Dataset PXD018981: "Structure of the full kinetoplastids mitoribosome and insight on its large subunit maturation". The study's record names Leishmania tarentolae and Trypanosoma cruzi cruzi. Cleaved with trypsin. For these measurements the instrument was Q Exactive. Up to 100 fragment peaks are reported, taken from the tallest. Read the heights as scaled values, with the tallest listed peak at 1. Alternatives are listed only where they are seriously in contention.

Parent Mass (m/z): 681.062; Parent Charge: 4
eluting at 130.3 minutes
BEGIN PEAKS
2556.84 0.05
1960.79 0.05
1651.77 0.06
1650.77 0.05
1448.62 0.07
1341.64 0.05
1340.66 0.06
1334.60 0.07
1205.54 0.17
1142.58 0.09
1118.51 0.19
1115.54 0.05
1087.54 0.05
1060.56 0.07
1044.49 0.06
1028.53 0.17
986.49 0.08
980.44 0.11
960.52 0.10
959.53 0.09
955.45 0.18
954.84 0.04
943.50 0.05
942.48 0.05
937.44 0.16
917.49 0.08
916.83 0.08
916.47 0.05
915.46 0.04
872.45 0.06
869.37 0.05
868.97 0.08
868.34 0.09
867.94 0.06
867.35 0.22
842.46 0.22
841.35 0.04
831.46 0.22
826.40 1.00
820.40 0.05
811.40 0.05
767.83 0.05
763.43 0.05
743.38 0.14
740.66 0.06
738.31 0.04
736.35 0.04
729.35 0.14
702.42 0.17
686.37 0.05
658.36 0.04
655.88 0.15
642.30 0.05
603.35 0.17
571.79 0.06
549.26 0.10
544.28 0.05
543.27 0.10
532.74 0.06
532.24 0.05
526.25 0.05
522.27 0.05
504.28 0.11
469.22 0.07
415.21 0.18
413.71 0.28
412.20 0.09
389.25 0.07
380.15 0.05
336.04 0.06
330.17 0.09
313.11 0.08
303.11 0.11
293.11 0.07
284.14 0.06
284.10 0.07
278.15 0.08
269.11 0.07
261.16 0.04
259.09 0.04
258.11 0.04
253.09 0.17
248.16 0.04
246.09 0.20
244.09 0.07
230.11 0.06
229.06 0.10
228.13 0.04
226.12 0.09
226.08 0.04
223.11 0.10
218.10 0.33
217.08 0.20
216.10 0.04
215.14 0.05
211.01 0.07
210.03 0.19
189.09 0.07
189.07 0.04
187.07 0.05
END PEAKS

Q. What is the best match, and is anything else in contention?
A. NMGVAPRFDVWNESYEPWQHMK
Estimated confidence: 0.99

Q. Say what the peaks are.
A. 826.40 y6, 218.10 a2, 413.71 y6²⁺, 246.09 b2, 1118.51 y8, 415.21 y3, 955.45 y7, 1205.54 y9, 937.44 y7-H2O, 729.35 y5, 303.11 b3, 549.26 int PWQH, 543.27 y4, 229.06 b2-NH3, 412.20 int PWQ, 278.15 y2, 1448.62 y11, 469.22 y7-H2O²⁺, 1334.60 y10, 380.15 int ESY, 1087.54 b10, 526.25 y4-NH3, 544.28 b10²⁺, 228.13 int GVA

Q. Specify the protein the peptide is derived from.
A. Uncharacterized protein (C4B63_83g30, A0A2V2UUU7, Trypanosoma cruzi), residues 14 to 35 (shared; other genes: 2).

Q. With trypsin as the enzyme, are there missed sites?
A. The enzyme failed to cut after R7, giving a count of 1.